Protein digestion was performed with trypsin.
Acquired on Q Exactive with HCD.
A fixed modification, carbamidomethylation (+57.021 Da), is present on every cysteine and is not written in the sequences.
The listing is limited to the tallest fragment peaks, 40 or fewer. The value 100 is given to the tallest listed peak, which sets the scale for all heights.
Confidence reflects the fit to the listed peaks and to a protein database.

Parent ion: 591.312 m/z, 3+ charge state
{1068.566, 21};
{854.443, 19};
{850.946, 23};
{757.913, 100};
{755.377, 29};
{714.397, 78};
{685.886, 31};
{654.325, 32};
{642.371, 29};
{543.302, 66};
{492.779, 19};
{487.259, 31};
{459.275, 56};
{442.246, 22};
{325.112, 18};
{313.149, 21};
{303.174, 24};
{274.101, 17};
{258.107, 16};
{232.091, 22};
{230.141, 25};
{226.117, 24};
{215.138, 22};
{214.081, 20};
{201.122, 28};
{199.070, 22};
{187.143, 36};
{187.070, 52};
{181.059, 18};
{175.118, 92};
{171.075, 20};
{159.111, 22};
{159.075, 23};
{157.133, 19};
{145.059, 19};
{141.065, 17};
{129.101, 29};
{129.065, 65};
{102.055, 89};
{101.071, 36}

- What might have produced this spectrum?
  AGESGSVVTLVTPDQRR - almost certain

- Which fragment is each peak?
  101.071 [a2]; 102.055 [imm. E]; 129.065 [b2]; 145.059 [internal-SG]; 159.075 [internal-GE-CO]; 175.118 [y1]; 187.070 [internal-GE]; 187.143 [internal-TL-CO]; 201.122 [internal-VT]; 214.081 [internal-SGS-H2O]; 215.138 [internal-TL]; 230.141 [y3^2]; 232.091 [internal-SGS]; 258.107 [b3]; 274.101 [internal-GES]; 442.246 [y3-NH3]; 459.275 [y3]; 492.779 [y8^2]; 543.302 [y9^2]; 642.371 [y11^2]; 654.325 [y5-NH3]; 685.886 [y12^2]; 714.397 [y13^2]; 755.377 [y6-NH3]; 757.913 [y14^2]; 850.946 [y16^2]; 854.443 [y7-NH3]; 1068.566 [y9-NH3]

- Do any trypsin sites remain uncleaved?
  1, namely after R16.

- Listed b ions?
  b2 and b3.

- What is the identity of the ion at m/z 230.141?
  At m/z 230.141: y3^2, corresponding to the last 3 residues (QRR), charge 2+.